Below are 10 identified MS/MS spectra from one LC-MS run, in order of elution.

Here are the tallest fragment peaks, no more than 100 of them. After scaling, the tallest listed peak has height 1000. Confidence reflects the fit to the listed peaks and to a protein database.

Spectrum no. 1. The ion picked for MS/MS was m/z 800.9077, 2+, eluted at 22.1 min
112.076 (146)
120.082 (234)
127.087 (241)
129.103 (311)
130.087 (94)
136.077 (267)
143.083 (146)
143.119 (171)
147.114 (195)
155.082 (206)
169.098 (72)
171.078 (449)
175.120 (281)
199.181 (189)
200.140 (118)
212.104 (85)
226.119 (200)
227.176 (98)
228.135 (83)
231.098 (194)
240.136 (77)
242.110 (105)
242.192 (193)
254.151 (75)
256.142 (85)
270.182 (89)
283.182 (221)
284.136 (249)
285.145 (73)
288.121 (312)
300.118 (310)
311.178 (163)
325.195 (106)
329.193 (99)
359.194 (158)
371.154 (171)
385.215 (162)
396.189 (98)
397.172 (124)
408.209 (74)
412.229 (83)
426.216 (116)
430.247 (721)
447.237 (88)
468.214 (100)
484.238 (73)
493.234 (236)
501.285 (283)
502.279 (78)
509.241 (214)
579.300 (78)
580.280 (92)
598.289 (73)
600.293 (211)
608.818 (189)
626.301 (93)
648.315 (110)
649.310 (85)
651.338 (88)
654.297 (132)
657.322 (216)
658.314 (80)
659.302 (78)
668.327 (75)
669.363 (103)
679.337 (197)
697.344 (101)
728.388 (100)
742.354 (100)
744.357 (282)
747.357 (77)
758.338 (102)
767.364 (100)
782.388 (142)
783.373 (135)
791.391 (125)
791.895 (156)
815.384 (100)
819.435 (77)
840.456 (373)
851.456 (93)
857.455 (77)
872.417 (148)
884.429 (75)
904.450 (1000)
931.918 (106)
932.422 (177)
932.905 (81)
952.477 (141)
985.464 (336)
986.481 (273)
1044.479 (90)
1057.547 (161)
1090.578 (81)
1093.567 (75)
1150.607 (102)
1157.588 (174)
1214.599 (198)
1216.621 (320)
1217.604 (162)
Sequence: TEGVGPGVPGEVEM[Oxidation]VK (confidence 90%)
Explained intensity: 22%
Ion assignments: [(904.450, "y8"), (288.121, "b3"), (129.103, "y1-H2O"), (986.481, "y9-NH3"), (1214.599, "y12"), (679.337, "b8-H2O"), (147.114, "y1"), (231.098, "b2"), (1157.588, "y11"), (791.895, "parent-H2O++"), (669.363, "a8"), (697.344, "b8"), (130.087, "y1-NH3"), (580.280, "b7-H2O"), (579.300, "y11++"), (598.289, "b7")]

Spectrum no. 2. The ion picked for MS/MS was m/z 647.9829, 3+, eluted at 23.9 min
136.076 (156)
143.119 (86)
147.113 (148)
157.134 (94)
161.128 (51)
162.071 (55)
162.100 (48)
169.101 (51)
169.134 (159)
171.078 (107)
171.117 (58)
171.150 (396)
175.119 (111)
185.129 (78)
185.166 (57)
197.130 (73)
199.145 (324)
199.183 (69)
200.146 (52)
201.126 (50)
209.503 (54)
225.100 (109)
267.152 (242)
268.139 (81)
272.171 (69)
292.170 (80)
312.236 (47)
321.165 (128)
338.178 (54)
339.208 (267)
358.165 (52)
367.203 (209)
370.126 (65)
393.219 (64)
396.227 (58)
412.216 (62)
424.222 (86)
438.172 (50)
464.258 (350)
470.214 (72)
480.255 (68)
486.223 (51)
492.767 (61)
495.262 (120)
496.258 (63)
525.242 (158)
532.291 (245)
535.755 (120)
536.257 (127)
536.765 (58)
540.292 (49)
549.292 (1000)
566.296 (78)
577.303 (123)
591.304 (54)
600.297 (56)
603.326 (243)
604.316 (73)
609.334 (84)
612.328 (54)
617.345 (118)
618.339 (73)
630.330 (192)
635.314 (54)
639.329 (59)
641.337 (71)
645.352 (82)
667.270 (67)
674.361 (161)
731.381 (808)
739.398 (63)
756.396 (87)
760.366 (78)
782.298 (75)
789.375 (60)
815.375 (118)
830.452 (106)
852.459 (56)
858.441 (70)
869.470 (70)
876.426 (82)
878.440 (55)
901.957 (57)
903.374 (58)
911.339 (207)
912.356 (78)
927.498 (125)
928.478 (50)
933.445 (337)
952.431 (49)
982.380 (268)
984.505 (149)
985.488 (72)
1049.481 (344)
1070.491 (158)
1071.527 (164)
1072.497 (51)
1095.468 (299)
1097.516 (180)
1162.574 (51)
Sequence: FFQEEVIPHHSEWEK (confidence 90%)
Explained intensity: 10%
Ion assignments: [(1049.481, "y8"), (267.152, "a2"), (525.242, "y8++"), (147.113, "y1"), (815.375, "y6"), (876.426, "b7-NH3"), (760.366, "y12++"), (1162.574, "y9"), (952.431, "y7")]

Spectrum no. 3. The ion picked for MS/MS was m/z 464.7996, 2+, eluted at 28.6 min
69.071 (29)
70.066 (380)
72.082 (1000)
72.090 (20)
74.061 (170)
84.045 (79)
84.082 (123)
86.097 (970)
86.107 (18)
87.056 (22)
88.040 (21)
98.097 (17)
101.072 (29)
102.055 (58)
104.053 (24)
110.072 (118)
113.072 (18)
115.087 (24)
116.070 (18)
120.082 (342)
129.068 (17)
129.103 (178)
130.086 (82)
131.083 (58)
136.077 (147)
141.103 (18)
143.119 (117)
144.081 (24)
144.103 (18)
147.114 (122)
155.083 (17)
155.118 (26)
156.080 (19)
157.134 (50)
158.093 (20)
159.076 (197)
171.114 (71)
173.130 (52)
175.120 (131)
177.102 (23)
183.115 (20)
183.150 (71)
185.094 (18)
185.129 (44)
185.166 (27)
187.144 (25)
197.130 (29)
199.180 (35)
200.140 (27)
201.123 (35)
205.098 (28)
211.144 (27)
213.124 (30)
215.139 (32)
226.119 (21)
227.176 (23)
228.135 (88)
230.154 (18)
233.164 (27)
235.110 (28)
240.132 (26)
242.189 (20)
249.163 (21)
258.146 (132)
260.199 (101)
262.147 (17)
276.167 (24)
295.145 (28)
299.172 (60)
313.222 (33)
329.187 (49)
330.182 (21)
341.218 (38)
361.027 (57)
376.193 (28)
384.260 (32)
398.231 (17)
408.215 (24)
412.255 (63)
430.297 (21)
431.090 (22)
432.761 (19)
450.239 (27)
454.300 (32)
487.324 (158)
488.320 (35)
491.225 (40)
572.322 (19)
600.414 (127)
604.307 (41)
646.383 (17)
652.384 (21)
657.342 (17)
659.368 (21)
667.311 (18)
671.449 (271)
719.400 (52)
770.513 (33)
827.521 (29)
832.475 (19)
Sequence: TGVAIGGIIK (confidence 99%)
Explained intensity: 60%
Ion assignments: [(72.082, "immonium V"), (86.097, "immonium L/I"), (671.449, "y7"), (159.076, "b2"), (129.103, "y1-H2O"), (74.061, "a1"), (487.324, "y5"), (258.146, "b3"), (600.414, "y6"), (84.082, "immonium K-NH3"), (147.114, "y1"), (143.119, "int VA-CO"), (260.199, "y2"), (228.135, "int GVA"), (130.086, "y1-NH3"), (171.114, "int VA"), (299.172, "int AIGG"), (131.083, "a2"), (157.134, "int AI-CO"), (329.187, "b4"), (185.129, "int AI"), (341.218, "int GVAI"), (199.180, "int II-CO"), (770.513, "y8"), (827.521, "y9"), (240.132, "b3-H2O"), (227.176, "int II"), (430.297, "y4"), (242.189, "y2-H2O"), (230.154, "a3")]

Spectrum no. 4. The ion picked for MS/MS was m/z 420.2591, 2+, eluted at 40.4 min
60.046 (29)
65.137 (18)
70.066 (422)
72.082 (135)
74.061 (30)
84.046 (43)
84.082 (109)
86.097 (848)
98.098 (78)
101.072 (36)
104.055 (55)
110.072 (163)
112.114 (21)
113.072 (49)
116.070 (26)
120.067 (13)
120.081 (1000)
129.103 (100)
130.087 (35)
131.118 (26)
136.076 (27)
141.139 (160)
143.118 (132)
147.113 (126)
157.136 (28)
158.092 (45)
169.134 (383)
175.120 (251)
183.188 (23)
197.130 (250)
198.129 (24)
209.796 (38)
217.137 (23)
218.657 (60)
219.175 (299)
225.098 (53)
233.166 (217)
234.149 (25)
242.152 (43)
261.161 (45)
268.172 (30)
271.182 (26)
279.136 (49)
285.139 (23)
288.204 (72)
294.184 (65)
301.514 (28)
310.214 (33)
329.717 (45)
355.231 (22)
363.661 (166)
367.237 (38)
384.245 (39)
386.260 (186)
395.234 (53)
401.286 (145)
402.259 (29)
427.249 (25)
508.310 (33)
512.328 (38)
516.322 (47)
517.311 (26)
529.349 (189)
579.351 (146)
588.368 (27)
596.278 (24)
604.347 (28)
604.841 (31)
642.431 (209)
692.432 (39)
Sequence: FLALTFK (confidence 99%)
Explained intensity: 38%
Ion assignments: [(120.081, "immonium F"), (86.097, "immonium L/I"), (233.166, "a2"), (579.351, "y5"), (147.113, "y1"), (84.082, "immonium K-NH3"), (129.103, "y1-H2O"), (294.184, "y2"), (395.234, "y3"), (261.161, "b2"), (692.432, "y6"), (130.087, "y1-NH3"), (508.310, "y4"), (74.061, "immonium T")]

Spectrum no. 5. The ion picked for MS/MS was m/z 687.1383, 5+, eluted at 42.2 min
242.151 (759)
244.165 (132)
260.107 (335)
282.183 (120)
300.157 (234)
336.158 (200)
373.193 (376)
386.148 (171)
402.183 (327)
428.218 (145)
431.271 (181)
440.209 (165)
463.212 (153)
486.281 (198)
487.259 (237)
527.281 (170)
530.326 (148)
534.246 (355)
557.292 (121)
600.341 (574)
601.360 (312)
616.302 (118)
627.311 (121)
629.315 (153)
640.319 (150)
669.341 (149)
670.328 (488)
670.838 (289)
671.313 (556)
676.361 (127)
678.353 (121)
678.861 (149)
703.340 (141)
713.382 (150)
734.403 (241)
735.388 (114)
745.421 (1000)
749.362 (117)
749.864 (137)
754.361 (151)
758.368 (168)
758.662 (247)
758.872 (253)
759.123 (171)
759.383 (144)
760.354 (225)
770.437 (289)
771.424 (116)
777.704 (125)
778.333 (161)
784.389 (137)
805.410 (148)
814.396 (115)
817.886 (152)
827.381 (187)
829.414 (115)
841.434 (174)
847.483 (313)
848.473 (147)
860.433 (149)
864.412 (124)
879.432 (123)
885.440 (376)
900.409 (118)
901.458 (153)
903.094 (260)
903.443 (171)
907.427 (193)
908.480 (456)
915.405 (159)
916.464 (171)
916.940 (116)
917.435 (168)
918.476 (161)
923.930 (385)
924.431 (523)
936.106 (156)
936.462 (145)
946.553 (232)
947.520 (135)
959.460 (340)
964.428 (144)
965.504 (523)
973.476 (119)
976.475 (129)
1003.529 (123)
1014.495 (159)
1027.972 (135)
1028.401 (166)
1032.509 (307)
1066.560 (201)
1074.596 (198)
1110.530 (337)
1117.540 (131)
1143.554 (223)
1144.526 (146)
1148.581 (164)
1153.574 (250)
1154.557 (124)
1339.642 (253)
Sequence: LQC[Carbamidomethyl]PQVDLFYLHAPDHGTPVEETLHAC[Carbamidomethyl]QR (confidence 99%)
Explained intensity: 29%
Ion assignments: [(242.151, "b2"), (671.313, "y5"), (924.431, "y16++ 13C"), (670.328, "y11++"), (923.930, "y16++"), (885.440, "y7"), (534.246, "y4"), (959.460, "y17++"), (402.183, "b3"), (1339.642, "y11"), (336.158, "y5++"), (386.148, "int QC[Carbamidomethyl]P"), (1014.495, "y8"), (915.405, "y16-NH3++"), (463.212, "y3"), (817.886, "y14++"), (936.462, "b8-H2O"), (784.389, "y6"), (749.864, "y13++ 13C"), (1027.972, "y18++"), (777.704, "y20+++"), (864.412, "y22+++"), (749.362, "y13++")]
Probably co-isolated: VC[Carbamidomethyl]LIGC[Carbamidomethyl]GFSTGYGSAVNVAK (3+), giving b2 260.107, b3 373.193, y8 745.421, b7 760.354, y10 965.504, y11 1066.560

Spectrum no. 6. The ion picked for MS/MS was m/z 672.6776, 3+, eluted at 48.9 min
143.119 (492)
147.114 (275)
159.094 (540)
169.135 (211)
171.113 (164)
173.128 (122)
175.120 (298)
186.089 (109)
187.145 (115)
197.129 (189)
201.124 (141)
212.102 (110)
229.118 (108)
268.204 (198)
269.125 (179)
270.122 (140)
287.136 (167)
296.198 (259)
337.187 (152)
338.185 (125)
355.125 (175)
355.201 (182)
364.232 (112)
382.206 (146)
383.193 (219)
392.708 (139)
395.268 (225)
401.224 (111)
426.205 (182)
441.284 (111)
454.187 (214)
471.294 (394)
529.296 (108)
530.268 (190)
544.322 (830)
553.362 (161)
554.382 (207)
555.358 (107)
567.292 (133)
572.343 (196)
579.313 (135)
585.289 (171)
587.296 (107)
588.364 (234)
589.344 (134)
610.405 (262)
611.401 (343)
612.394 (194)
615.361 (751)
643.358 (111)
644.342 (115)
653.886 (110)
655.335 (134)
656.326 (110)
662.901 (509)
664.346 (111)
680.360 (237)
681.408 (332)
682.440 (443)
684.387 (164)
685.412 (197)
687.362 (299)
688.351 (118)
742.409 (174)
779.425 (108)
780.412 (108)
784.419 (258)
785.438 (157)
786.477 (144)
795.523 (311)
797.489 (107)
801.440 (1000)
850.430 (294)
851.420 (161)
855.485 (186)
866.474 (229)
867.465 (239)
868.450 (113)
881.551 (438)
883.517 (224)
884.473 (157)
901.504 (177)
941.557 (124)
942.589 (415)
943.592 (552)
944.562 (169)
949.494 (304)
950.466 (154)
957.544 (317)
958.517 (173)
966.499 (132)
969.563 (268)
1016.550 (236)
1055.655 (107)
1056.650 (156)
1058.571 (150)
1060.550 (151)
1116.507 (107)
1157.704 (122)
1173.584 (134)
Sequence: EGADVIVNC[Carbamidomethyl]TGVWAGALQR (confidence 90%)
Explained intensity: 23%
Ion assignments: [(801.440, "y7"), (544.322, "y5"), (615.361, "y6"), (159.094, "immonium W"), (957.544, "y9"), (175.120, "y1"), (784.419, "y7-NH3"), (454.187, "b5-H2O"), (355.125, "b4-H2O"), (585.289, "b6"), (1058.571, "y10"), (392.708, "y7-NH3++"), (401.224, "y7++"), (1116.507, "b11")]

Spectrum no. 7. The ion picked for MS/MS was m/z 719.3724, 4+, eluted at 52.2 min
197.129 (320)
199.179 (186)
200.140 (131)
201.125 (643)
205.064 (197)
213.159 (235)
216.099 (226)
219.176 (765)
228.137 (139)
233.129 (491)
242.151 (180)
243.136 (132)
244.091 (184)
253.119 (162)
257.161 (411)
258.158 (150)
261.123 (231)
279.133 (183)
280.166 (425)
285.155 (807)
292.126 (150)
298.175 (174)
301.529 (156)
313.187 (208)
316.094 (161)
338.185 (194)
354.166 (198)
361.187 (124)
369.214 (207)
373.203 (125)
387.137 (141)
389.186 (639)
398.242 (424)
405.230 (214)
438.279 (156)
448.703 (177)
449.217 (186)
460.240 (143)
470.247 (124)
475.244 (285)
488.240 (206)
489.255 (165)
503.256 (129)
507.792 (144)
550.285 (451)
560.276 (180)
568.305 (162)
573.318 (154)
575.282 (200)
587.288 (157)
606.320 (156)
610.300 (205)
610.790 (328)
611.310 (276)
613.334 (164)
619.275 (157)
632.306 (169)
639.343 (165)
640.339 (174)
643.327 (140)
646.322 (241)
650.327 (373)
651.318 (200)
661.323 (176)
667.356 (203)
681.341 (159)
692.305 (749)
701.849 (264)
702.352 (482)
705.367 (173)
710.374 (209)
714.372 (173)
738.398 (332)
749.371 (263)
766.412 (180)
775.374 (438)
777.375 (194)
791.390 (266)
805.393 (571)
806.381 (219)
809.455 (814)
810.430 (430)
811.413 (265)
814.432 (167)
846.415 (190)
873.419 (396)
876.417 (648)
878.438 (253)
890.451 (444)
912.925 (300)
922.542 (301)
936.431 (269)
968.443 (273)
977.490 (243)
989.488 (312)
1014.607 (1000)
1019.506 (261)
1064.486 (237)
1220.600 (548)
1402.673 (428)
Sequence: NEKPVVAAIQGM[Oxidation]AFGGGLELALGC[Carbamidomethyl]HYR (confidence 99%)
Explained intensity: 28%
Ion assignments: [(809.455, "b8"), (285.155, "int GGGL"), (692.305, "y5"), (876.417, "y7"), (805.393, "y6"), (775.374, "y14++"), (1402.673, "y13"), (989.488, "y8"), (922.542, "b9"), (912.925, "y17++"), (475.244, "y3"), (968.443, "y18-NH3++"), (701.849, "y13++"), (216.099, "a2"), (405.230, "b8++"), (313.187, "int AIQ"), (338.185, "y2"), (846.415, "b25+++"), (244.091, "b2"), (242.151, "int VAA"), (568.305, "b5")]

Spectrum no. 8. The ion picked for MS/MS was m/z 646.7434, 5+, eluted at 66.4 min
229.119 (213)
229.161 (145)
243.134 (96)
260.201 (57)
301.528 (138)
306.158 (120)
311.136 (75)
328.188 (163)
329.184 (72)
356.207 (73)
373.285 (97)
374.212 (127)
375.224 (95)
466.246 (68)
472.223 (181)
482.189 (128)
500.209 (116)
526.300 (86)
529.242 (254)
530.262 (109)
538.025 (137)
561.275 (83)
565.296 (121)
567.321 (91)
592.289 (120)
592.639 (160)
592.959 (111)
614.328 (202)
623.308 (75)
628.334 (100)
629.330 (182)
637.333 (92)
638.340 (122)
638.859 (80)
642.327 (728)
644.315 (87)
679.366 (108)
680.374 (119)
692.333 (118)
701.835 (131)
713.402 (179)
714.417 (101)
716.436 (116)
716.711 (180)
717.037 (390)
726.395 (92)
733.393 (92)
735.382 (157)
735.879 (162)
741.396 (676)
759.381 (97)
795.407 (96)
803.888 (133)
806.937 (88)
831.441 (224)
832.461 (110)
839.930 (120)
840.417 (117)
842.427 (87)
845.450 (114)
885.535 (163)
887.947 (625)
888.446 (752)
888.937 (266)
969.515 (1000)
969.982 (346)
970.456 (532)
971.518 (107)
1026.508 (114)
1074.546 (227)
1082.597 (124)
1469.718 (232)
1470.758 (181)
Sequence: RAEDGIVLDLPLYPAHPQDFHEVEDLIK (confidence 90%)
Explained intensity: 53%
Ion assignments: [(969.515, "b9"), (888.446, "y15++ 13C"), (642.327, "b6"), (741.396, "b7"), (887.947, "y15++"), (529.242, "b5"), (1469.718, "y12"), (1074.546, "y18++"), (614.328, "a6"), (472.223, "b4"), (716.711, "y18+++"), (713.402, "a7"), (328.188, "y8+++"), (735.879, "y12++ 13C"), (735.382, "y12++"), (803.888, "y13++"), (374.212, "int PLY"), (1082.597, "b10"), (638.340, "b12-NH3++"), (565.296, "y9++"), (306.158, "int PAH"), (592.289, "y15+++"), (716.436, "y6"), (845.450, "y7"), (679.366, "int PLYPAH"), (373.285, "y3"), (260.201, "y2")]

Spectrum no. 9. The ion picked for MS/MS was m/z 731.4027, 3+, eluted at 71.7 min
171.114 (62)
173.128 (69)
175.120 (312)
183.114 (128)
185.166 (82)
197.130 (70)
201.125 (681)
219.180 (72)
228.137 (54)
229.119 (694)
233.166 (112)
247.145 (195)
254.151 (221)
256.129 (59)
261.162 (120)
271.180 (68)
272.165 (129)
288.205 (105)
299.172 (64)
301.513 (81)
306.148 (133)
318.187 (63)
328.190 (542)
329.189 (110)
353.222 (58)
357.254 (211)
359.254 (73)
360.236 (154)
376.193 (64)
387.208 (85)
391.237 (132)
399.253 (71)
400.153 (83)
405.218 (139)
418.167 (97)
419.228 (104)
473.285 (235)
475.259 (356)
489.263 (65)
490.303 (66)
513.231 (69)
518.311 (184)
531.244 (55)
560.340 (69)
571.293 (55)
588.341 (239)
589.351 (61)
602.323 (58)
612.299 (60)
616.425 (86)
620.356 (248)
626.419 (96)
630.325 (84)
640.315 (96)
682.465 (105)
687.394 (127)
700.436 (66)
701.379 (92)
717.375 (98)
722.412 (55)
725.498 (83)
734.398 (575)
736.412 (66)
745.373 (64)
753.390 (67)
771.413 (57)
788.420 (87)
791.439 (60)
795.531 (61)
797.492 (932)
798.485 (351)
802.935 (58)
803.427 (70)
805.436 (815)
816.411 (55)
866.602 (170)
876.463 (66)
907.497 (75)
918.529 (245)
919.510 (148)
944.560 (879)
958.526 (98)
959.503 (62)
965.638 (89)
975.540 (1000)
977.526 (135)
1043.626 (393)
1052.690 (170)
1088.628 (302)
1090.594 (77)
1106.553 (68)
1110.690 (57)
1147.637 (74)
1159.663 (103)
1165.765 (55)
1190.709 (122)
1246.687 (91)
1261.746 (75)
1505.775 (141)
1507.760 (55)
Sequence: DIVFLVDGSSALGLANFNAIR (confidence 99%)
Explained intensity: 47%
Ion assignments: [(975.540, "y9"), (805.436, "y7"), (229.119, "b2"), (201.125, "a2"), (734.398, "y6"), (328.190, "b3"), (475.259, "b4"), (175.120, "y1"), (1088.628, "y10"), (620.356, "y5"), (918.529, "y8"), (588.341, "b5"), (473.285, "y4"), (247.145, "int VF"), (1505.775, "y15"), (261.162, "int FL"), (233.166, "int FL-CO"), (288.205, "y2"), (1159.663, "y11"), (717.375, "y6-NH3"), (958.526, "y9-NH3"), (1246.687, "y12"), (788.420, "y7-NH3"), (271.180, "y2-NH3"), (753.390, "y15++"), (299.172, "int LAN"), (171.114, "int LG"), (802.935, "y16++")]

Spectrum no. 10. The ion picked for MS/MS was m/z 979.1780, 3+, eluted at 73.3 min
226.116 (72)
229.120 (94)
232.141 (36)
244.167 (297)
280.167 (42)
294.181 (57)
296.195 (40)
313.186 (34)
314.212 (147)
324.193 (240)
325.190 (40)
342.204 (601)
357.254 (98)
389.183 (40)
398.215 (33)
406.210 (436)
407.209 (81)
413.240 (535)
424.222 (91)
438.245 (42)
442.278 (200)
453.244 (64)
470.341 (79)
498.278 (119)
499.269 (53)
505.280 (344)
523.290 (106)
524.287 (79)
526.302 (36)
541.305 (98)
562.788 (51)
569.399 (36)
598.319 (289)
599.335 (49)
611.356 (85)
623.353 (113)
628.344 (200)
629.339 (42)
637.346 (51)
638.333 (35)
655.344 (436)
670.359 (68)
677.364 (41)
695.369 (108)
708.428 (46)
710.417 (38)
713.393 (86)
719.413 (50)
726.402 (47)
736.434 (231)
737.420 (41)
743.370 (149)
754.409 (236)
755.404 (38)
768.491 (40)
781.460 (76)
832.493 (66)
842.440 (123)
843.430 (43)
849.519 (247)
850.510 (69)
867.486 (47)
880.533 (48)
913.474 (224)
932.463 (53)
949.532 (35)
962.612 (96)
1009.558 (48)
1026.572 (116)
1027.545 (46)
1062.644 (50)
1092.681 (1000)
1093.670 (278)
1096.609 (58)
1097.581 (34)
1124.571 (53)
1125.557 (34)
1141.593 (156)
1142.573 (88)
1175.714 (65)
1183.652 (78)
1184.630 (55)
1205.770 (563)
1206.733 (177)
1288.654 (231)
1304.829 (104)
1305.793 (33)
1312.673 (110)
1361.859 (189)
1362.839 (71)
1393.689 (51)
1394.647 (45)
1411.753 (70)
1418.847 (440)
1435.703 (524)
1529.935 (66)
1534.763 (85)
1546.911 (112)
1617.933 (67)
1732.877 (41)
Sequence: TGPAATTLPDGAAAESLVESSEVAVIGFFK (confidence 90%)
Explained intensity: 13%
Ion assignments: [(505.280, "y9++"), (754.409, "y14-NH3++"), (498.278, "y4"), (1312.673, "y12"), (695.369, "b8-H2O"), (424.222, "y3-NH3"), (713.393, "b8"), (611.356, "y5"), (1183.652, "y11"), (781.460, "y7"), (1411.753, "y13"), (1096.609, "y10"), (294.181, "y2"), (1124.571, "b13"), (880.533, "y8"), (1009.558, "y9"), (710.417, "y6")]

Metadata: Species of origin: Homo sapiens. Pediatric focal segmental glomerulosclerosis patients were compared by steroid response to find proteins and pathways linked to steroid resistance. Formalin-fixed paraffin-embedded renal biopsies from steroid-sensitive and steroid-resistant patients were profiled by label-free LC-MS/MS proteomics. Sample details: material: kidney biopsy, formalin-fixed paraffin-embedded; clinical group: focal segmental glomerulosclerosis (children). The digestion used trypsin. Spectra were acquired by HCD fragmentation; the instrument was Q Exactive HF.